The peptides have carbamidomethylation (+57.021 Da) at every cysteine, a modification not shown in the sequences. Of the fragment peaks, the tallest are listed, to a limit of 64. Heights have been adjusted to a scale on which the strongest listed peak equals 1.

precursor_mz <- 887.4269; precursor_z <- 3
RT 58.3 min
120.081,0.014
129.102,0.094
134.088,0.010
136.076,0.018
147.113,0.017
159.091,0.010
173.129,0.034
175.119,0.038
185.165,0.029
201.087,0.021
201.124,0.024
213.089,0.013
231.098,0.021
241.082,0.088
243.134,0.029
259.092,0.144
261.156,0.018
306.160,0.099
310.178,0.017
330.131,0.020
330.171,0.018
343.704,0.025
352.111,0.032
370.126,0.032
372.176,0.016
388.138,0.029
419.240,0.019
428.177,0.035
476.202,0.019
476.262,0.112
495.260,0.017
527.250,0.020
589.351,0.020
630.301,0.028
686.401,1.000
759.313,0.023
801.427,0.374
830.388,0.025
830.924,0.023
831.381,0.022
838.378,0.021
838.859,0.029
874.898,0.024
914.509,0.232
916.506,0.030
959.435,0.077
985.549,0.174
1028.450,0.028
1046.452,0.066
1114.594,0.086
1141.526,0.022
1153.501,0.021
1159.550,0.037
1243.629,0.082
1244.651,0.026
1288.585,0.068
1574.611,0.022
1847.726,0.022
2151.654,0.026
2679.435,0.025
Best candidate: SLKGEDAEESLEEEEALDPLGIMR (0.99)
PTMs: none
Theoretical neutral mass: 2659.2535 Da
Mass error: +2.0 ppm
Share of listed intensity explained: 80%
Protein: HCLS1-binding protein 3 (HS1BP3, Q53T59)
Location: 185-208
Protein's organism: Homo sapiens
Precursor neutral mass: 2659.259 Da
Order not shown by the fragments: S1-L2, K3-D6, A7-E8
Peaks accounted for: 173.129 -> a2 | 175.119 -> y1 | 201.087 -> internal AE | 201.124 -> b2 | 213.089 -> internal DP | 231.098 -> internal EE-CO | 241.082 -> internal EE-H2O | 243.134 -> internal LE | 259.092 -> internal EE | 306.160 -> y2 | 330.131 -> internal AEE | 343.704 -> y6²⁺ | 372.176 -> internal LEE | 419.240 -> y3 | 476.262 -> y4 | 589.351 -> y5 | 630.301 -> b6 | 686.401 -> y6 | 801.427 -> y7 | 830.388 -> b8 | 914.509 -> y8 | 959.435 -> b9 | 985.549 -> y9 | 1028.450 -> b10-H2O | 1046.452 -> b10 | 1114.594 -> y10 | 1141.526 -> b11-H2O | 1159.550 -> b11 | 1243.629 -> y11 | 1288.585 -> b12

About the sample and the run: The sample was sourced from Homo sapiens. Peptide fragmentation: HCD.